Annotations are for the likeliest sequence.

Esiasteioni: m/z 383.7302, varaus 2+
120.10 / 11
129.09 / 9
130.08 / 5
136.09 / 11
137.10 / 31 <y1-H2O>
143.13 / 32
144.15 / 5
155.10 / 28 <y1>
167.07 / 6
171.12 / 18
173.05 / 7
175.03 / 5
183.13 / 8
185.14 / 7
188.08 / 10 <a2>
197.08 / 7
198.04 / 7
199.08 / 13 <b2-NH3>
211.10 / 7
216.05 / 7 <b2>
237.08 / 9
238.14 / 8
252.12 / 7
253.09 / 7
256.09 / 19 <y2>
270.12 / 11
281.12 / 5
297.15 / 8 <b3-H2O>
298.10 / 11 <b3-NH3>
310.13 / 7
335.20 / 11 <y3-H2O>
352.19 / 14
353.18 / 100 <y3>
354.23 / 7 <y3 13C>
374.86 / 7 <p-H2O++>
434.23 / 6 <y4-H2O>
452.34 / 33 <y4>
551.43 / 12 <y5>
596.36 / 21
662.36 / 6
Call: NTVVPTK(+8), almost certain, 99%
Modifications: a heavy SILAC label on K7; Molecular formula: C27[13C]6H59N7[15N]2O11; Calculated mass: 765.4476 Da; Precursor error: -2.3 ppm; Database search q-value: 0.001; Precursor neutral mass: 765.446 Da; Residues the ladder does not order: N1-T2

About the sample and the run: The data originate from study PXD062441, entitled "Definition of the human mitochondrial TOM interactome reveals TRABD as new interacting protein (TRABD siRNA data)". The sample analysed here came from Homo sapiens. Recorded for this sample: strain: HEK293 Flp-In T-REx; material: whole cell lysate; medium: SILAC DMEM high glucose with 10% dialyzed FBS; time: 72 h after siRNA transfection; silac mix: TRABD siRNA versus non-targeting siRNA. Protease: trypsin. Tandem mass spectra were obtained on Orbitrap Ascend by means of HCD fragmentation. Fragment m/z values are accurate only to about 0.5.